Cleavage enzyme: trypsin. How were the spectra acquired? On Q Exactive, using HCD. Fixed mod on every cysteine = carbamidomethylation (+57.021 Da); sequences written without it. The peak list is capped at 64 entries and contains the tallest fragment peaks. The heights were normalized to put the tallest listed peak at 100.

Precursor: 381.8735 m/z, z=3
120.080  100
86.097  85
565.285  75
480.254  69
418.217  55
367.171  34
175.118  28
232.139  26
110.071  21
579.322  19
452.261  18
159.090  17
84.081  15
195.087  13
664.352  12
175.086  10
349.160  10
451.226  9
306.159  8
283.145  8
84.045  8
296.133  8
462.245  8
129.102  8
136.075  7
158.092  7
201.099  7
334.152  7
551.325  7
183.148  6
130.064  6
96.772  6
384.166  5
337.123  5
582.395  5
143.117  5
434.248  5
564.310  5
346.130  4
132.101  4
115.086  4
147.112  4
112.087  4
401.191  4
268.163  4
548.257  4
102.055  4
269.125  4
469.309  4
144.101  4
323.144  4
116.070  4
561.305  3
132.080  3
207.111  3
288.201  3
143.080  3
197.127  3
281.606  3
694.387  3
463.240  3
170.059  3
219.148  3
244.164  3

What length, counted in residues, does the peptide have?
It has 10 residues.

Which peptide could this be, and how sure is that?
{"HGTALVFWGR": "99%"}

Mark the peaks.
175.12 y1 +R, 232.14 y2 +G, 418.22 y3 +W, 565.29 y4 +F, 283.15 y4^2, 664.35 y5 +V, 195.09 b2 +HG, 296.13 b3 +T, 367.17 b4 +A, 480.25 b5 +L, 579.32 b6 +V, 158.09 y1-17, 401.19 y3-17, 201.10 y3-17^2, 548.26 y4-17, 349.16 b4-18, 175.09 b4-18^2, 462.25 b5-18, 452.26 a5, 551.33 a6, 306.16 internal-FW-28, 334.15 internal-FW, 86.10 imm L/I, 110.07 imm H, 112.09 imm R-17, 120.08 imm F, 159.09 imm W